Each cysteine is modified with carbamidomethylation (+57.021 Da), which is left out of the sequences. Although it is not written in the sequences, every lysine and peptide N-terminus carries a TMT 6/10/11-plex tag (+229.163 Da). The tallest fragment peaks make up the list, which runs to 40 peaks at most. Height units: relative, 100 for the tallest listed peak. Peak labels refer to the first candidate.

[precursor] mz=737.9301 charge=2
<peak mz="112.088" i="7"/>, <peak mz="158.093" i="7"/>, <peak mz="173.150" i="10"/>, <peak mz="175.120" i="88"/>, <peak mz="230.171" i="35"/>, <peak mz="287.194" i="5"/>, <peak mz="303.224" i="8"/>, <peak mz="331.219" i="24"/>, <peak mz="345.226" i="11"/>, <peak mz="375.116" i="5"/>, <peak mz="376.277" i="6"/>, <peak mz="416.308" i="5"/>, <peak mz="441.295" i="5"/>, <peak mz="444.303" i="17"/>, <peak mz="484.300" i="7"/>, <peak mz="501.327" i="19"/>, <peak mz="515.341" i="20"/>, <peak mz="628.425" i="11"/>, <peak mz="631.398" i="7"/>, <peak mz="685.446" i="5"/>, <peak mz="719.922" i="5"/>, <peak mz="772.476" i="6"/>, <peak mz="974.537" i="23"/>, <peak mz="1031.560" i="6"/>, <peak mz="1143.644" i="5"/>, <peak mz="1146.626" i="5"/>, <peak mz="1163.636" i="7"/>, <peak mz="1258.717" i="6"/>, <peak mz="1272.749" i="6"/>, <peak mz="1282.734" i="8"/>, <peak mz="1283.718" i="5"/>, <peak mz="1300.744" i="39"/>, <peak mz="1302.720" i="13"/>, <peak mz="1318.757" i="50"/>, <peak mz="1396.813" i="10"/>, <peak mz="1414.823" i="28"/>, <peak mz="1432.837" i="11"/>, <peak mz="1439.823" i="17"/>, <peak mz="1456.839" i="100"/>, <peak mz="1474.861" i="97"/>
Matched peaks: y1 (175.120), y4 (501.327), b1 (331.219), b2 (444.303), b3 (515.341), b4 (628.425), b5 (685.446), b6 (772.476), b8 (974.537), b9 (1031.560), b11 (1300.744), y1-NH3 (158.093), y4-NH3 (484.300), b11-H2O (1282.734), b11-NH3 (1283.718), a1 (303.224), a2 (416.308), a11 (1272.749), precursor (1474.861), R-NH3 immonium (112.088), intact tag (230.171)
Top hit: TIALGSSDGLRR (secure, 99%)
PTMs: only the fixed ones
Elemental formula: C59[13C]4H112N19[15N]O20
Monoisotopic mass: 1473.8466 Da
Share of listed intensity explained: 59%
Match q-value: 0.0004
Protein match: ATP synthase subunit beta (atpD, Q0K5M7)
Location: 60-71

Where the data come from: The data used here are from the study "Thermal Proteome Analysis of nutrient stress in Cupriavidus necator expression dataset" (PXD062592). The specimen is from Cupriavidus necator H16. The sample: strain: H16; material: cells. Enzyme used for proteolysis: trypsin. Instrument for these spectra: Q Exactive. The software merged each recognised isotope cluster into one peak at charge 1.